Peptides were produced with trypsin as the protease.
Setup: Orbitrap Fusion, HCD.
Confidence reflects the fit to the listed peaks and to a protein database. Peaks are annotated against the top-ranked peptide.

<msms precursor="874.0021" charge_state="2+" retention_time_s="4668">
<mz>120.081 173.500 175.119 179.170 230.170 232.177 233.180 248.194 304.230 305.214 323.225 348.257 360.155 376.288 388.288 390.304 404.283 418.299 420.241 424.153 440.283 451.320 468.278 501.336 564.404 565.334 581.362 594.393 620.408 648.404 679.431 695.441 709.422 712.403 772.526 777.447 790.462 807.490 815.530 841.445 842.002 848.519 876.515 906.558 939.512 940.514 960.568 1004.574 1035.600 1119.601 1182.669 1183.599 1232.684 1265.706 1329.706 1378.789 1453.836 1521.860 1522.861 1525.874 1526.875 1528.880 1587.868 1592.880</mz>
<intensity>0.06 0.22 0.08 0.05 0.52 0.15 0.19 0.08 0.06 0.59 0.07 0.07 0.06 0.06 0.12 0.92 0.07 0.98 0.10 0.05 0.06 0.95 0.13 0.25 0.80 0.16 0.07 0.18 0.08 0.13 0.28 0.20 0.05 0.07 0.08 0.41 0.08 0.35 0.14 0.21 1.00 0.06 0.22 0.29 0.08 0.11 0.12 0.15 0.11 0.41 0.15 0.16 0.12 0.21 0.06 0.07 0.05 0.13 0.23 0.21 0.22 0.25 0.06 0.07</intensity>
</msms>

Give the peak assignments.
451.320 (y1) | 564.404 (y2) | 679.431 (y3) | 807.490 (y4) | 906.558 (y5) | 1035.600 (y6) | 1182.669 (y7) | 1329.706 (y8) | 418.299 (b1) | 565.334 (b2) | 712.403 (b3) | 841.445 (b4) | 940.514 (b5) | 1183.599 (b7) | 790.462 (y4-17) | 1265.706 (y8-64) | 501.336 (b2-64) | 648.404 (b3-64) | 777.447 (b4-64) | 876.515 (b5-64) | 1004.574 (b6-64) | 1119.601 (b7-64) | 1232.684 (b8-64) | 390.304 (a1) | 842.002 (precursor-64^2) | 424.153 (int(M(+15.99)FE)) | 120.081 (imm F) | 305.214 (intact tag)

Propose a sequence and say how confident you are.
(+304.21)-IM(+15.99)FEVQDLK(+304.21), very strong